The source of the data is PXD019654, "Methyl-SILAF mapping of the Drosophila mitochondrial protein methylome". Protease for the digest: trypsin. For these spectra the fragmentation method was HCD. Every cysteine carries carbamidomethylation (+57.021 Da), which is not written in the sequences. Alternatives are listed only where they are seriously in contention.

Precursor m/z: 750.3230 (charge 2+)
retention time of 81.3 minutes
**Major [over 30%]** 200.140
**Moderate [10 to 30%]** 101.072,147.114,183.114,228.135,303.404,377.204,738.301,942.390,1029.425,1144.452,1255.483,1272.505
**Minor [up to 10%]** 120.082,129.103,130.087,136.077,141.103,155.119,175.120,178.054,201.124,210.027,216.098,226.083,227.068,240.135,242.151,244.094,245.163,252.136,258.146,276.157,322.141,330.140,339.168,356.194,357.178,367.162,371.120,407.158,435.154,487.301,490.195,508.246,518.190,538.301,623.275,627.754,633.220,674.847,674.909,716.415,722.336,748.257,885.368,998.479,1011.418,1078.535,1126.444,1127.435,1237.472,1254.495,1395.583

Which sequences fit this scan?
NIQDSGFDDMTEK [0.99]

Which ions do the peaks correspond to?
200.14: a2; 1255.48: y11-NH3; 1144.45: y10; 1029.43: y9; 228.14: b2; 942.39: y8; 738.30: y6; 1272.51: y11; 377.20: y3; 147.11: y1; 101.07: immonium Q; 508.25: y4; 129.10: y1-H2O; 623.28: y5; 885.37: y7; 1254.50: y11-H2O; 356.19: b3; 244.09: internal-QD; 120.08: immonium F; 1127.44: y10-NH3; 1126.44: y10-H2O; 242.15: internal-IQ; 258.15: y2-H2O; 276.16: y2; 627.75: y11-H2O^2; 130.09: y1-NH3; 339.17: b3-NH3; 216.10: internal-QD-CO; 1011.42: y9-H2O; 357.18: internal-IQD; 407.16: internal-DSGF; 435.15: internal-GFDD

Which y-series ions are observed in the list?
y1, y2, y3, y4, y5, y6, y7, y8, y9, y10 and y11.

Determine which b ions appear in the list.
b2 and b3.

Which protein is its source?
Prohibitin (Phb2, A8DYI6), residues 282 to 294.

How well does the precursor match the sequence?
The m/z calculates to 750.3196, so the error is +4.6 ppm.